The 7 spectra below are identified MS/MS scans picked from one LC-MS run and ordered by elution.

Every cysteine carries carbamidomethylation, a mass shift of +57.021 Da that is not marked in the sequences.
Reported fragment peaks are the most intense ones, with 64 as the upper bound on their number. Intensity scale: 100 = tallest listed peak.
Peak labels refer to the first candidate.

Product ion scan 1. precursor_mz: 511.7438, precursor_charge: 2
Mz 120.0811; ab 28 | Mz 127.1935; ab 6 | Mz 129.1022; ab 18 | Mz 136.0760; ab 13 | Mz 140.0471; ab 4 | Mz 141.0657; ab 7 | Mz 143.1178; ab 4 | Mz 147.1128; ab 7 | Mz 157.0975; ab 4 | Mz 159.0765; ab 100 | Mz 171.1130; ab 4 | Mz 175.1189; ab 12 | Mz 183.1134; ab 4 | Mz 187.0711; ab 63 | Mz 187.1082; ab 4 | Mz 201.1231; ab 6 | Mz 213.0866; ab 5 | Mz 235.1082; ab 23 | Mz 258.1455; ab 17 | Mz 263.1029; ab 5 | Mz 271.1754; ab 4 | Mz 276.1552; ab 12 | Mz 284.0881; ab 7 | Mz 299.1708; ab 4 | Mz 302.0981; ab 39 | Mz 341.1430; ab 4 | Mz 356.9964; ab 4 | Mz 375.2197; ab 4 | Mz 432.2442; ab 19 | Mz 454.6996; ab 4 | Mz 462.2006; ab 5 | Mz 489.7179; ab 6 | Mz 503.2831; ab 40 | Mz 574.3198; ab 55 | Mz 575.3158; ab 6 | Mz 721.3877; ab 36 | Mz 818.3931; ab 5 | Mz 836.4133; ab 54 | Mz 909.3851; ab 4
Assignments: y1 147.1128; y2 276.1552; y3 375.2197; y4 432.2442; y5 503.2831; y6 574.3198; y7 721.3877; y8 836.4133; b2 187.0711; b3 302.0981; y1-H2O 129.1022; y2-H2O 258.1455; b3-H2O 284.0881; a2 159.0765; internal GV 157.0975; internal DF-CO 235.1082; internal DF 263.1029; internal AAGV 299.1708; F immonium 120.0811
Match: DADFAAGVEK
Posterior probability: 0.99
Intensity explained: 83%
Observed mass: 1021.473 Da

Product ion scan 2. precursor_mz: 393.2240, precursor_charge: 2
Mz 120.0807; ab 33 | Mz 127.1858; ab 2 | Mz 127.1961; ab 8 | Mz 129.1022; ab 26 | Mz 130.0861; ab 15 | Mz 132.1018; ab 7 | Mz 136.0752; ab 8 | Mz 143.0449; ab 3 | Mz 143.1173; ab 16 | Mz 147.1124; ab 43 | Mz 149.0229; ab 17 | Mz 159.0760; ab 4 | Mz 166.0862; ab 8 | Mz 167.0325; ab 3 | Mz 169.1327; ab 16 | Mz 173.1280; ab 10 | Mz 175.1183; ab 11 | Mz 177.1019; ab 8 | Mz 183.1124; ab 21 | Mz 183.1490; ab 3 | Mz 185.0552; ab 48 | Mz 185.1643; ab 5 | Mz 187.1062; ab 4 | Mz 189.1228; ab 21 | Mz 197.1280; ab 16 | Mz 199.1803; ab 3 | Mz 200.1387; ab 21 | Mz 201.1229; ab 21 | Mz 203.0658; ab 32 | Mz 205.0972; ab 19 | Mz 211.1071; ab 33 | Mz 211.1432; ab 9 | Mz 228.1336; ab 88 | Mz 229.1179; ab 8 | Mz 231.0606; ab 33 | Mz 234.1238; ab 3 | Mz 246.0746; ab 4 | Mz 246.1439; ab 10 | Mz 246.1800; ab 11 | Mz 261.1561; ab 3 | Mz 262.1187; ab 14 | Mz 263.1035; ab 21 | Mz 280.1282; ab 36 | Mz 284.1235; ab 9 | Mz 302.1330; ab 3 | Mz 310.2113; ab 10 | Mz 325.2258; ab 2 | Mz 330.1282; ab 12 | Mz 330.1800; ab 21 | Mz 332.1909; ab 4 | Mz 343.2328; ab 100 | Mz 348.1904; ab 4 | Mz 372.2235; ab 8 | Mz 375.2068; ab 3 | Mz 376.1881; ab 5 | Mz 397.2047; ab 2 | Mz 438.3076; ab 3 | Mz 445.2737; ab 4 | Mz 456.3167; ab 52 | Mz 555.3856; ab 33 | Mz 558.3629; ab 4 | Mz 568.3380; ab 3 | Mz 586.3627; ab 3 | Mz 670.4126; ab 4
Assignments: y1 147.1124; y2 246.1800; y3 343.2328; y4 456.3167; y5 555.3856; y6 670.4126; b2 231.0606; b3 330.1282; y1-H2O 129.1022; y1-NH3 130.0861; y4-H2O 438.3076; a2 203.0658; a3 302.1330; internal VLP 310.2113
Match: DDVLPVK
Posterior probability: 0.99
Intensity explained: 37%
Observed mass: 784.433 Da

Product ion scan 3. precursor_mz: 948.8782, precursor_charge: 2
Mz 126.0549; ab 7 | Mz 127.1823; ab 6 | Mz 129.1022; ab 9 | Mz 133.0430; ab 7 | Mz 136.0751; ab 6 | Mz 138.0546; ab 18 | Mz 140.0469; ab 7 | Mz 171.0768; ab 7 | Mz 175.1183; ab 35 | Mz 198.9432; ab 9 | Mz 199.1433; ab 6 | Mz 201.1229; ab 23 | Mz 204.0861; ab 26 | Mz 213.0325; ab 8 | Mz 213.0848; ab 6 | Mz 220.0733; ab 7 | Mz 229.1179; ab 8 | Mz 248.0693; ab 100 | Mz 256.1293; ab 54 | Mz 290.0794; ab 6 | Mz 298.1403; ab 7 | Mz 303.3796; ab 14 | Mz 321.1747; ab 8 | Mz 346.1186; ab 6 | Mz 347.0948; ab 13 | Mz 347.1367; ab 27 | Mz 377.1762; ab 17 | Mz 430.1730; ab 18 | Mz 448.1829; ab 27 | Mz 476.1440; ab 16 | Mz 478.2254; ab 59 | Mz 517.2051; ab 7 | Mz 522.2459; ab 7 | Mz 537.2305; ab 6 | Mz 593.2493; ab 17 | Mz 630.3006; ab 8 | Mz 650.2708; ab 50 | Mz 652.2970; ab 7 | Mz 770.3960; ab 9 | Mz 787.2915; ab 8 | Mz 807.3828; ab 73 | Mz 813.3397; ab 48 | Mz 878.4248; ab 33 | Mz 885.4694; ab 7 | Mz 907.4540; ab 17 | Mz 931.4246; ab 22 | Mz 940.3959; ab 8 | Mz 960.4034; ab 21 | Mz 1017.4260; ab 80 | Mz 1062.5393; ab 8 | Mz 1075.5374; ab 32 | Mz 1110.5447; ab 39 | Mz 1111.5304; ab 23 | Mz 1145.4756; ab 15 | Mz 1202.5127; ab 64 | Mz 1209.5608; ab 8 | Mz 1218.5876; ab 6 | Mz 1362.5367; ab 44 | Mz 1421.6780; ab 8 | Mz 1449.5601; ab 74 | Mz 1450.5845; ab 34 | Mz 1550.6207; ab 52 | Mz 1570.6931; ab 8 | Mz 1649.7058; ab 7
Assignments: y1 175.1183; y3 377.1762; y4 478.2254; y5 593.2493; y6 650.2708; y7 813.3397; y8 960.4034; y9 1017.4260; y10 1145.4756; y11 1202.5127; y12 1362.5367; y13 1449.5601; y14 1550.6207; y15 1649.7058; b2 248.0693; b3 347.1367; b4 448.1829; b4-H2O 430.1730; b5-H2O 517.2051; a2 220.0733; internal VT 201.1229; internal CGQ 346.1186; C(cam) immonium 133.0430; Y immonium 136.0751
Match: SCVTSCGQGFYGDTSDR
Posterior probability: 0.99
Intensity explained: 57%
Protein: Deleted in malignant brain tumors 1 protein (DMBT1, A0A2B4T0L1)
Protein positions: 268-284
Observed mass: 1895.742 Da

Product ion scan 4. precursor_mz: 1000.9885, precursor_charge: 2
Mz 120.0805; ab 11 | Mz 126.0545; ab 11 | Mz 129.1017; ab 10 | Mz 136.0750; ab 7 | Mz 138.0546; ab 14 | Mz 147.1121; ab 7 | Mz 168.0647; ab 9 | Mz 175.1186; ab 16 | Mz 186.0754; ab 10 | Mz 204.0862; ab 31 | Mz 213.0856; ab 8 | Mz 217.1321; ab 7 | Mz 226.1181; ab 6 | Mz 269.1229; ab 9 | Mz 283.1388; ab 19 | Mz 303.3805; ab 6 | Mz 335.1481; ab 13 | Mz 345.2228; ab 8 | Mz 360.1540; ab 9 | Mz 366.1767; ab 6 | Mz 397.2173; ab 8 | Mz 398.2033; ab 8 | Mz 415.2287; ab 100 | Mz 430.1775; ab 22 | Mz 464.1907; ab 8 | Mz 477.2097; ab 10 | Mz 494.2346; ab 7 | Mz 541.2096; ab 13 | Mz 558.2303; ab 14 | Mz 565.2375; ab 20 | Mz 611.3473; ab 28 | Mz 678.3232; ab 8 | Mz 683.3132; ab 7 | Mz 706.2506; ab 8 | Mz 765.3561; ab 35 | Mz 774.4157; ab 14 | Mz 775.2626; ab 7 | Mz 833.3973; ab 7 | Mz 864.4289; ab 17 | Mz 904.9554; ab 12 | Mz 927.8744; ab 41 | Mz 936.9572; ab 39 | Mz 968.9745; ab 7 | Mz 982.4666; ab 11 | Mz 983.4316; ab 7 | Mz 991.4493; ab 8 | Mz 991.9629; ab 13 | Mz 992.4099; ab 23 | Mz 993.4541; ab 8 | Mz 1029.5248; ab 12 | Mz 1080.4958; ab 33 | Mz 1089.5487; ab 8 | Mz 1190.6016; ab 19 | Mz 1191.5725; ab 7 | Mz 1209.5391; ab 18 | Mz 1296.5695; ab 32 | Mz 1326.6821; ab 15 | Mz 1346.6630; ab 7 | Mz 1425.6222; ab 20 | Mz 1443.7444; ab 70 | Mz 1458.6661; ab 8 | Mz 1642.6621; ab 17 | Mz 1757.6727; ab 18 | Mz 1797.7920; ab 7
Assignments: y1 147.1121; y4 415.2287; y6 611.3473; y7 774.4157; y10 1089.5487; y11 1190.6016; y14 1443.7444; y18^2 936.9572; b3 226.1181; b6 558.2303; y1-H2O 129.1017; y4-H2O 397.2173; y4-NH3 398.2033; y18-CH4SO^2 904.9554; b6-CH4SO 494.2346; b6-NH3 541.2096; b13-H2O 1209.5391; internal PGN 269.1229; internal PAN 283.1388; Y immonium 136.0750
Match: GAPANM(+15.99)PGVTSVEYPVPGNK
Posterior probability: 0.90
Intensity explained: 41%
Observed mass: 1999.962 Da
Looks chimeric with: FPDGCESESEVSLTECR [z=2] - y1 175.1186; y2 335.1481; b3 360.1540; y3 464.1907; y4 565.2375; y5 678.3232; b6 706.2506; y6 765.3561; y9 1080.4958; y11 1296.5695; y14 1642.6621

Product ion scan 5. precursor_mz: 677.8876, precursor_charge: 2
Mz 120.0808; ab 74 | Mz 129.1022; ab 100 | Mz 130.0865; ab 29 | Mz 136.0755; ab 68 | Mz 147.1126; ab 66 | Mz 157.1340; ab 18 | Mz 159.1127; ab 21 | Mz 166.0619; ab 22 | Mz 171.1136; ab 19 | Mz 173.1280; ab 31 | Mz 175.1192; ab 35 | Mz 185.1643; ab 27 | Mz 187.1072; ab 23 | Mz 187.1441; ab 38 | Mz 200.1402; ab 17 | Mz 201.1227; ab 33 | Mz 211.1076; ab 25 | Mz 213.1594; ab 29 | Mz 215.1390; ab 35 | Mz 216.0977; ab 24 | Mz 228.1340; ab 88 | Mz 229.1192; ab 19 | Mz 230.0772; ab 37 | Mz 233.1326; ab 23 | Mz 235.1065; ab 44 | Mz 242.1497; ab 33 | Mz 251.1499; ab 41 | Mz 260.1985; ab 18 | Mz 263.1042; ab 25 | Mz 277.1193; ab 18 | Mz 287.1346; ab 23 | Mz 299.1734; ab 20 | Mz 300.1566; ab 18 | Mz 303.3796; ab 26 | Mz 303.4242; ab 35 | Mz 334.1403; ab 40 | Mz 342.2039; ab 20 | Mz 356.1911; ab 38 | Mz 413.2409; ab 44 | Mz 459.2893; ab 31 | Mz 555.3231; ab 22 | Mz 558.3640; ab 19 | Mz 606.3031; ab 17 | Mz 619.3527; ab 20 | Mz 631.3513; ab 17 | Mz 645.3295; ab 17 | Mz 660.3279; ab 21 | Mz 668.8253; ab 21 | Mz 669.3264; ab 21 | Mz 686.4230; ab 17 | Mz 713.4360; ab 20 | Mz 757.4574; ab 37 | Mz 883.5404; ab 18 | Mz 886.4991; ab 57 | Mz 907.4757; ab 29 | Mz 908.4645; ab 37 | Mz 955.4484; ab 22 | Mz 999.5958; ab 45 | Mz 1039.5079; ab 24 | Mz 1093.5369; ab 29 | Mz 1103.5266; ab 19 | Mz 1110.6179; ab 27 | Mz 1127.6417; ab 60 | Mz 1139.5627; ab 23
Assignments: y1 147.1126; y2 260.1985; y4 459.2893; y5 558.3640; y6 686.4230; y7 757.4574; y8 886.4991; y9 999.5958; y10 1127.6417; b2 228.1340; b3 356.1911; y1-H2O 129.1022; y1-NH3 130.0865; y10-NH3 1110.6179; y10-H2O^2 555.3231; y11-H2O^2 619.3527; b2-NH3 211.1076; a2 200.1402; internal AQV 299.1734
Match: VQQLEAQVAQLK
Posterior probability: 0.99
Intensity explained: 37%
Observed mass: 1353.761 Da

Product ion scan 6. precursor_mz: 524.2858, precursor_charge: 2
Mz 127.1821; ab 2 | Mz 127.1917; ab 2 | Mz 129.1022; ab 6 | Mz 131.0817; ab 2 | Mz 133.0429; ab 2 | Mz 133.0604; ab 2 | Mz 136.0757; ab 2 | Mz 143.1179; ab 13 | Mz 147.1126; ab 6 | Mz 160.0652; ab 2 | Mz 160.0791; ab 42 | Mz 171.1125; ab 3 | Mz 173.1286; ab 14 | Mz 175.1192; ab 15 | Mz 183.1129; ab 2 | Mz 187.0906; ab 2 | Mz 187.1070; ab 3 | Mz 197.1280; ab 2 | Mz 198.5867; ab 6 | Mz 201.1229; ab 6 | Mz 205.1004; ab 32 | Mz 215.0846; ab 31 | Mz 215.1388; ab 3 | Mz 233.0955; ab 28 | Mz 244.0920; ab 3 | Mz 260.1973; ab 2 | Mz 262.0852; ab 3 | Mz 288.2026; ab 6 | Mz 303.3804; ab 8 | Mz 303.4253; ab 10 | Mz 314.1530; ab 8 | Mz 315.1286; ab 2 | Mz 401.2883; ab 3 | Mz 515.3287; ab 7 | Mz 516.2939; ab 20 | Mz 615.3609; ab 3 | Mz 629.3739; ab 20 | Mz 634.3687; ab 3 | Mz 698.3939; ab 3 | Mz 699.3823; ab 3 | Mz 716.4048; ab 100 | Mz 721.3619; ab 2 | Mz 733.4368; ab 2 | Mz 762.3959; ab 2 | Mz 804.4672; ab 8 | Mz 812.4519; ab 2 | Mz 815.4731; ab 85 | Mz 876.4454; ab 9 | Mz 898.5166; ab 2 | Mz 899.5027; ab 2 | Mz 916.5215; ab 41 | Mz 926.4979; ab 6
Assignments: y1 175.1192; y2 288.2026; y3 401.2883; y4 515.3287; y5 629.3739; y6 716.4048; y7 815.4731; y8 916.5215; b2 233.0955; y6-H2O 698.3939; y6-NH3 699.3823; y8-H2O 898.5166; y8-NH3 899.5027; b2-H2O 215.0846; b3-H2O 314.1530; a2 205.1004; internal TV-CO 173.1286; internal TV-H2O 183.1129; internal VS 187.1070; internal TV 201.1229
Match: MTVSNNILR
Posterior probability: 0.99
Intensity explained: 69%
Observed mass: 1046.557 Da

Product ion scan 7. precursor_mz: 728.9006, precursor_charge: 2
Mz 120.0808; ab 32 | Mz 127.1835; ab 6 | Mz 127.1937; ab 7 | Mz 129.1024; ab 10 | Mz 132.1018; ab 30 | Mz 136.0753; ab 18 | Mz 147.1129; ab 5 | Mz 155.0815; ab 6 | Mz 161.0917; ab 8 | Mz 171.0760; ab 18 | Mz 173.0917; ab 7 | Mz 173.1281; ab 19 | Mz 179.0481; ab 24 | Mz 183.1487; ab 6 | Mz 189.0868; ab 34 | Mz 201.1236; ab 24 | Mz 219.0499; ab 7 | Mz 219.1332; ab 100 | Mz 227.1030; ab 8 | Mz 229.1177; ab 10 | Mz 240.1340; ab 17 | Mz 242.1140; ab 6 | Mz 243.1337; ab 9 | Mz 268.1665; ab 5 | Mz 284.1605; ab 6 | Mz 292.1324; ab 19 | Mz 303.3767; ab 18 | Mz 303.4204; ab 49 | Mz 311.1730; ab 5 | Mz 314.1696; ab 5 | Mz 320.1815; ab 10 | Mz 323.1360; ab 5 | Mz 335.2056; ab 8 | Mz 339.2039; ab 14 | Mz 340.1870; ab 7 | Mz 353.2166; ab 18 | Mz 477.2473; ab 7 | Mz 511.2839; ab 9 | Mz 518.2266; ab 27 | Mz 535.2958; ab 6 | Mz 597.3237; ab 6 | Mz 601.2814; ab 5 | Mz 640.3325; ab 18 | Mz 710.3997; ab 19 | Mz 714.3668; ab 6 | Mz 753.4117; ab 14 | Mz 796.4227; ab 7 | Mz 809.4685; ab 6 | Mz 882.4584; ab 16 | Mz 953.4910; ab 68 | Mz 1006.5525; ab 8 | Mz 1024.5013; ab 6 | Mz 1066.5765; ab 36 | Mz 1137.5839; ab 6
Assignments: y1 132.1018; y2 219.1332; y3 320.1815; b2 240.1340; b3 353.2166; b5 511.2839; b6 640.3325; b7 753.4117; b8 882.4584; b9 953.4910; b9^2 477.2473; b10 1066.5765; y2-H2O 201.1236; b3-H2O 335.2056; internal AT-H2O 155.0815; internal TS-CO 161.0917; internal TS-H2O 171.0760; internal AT 173.0917; internal TS 189.0868; internal EI 243.1337; internal AEI 314.1696
Match: (-17.03)-QKLSAEIEALATSL
Posterior probability: 0.99
Intensity explained: 54%
Observed mass: 1455.787 Da

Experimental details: Protein digestion was performed with trypsin. The technique used to fragment the peptides was HCD.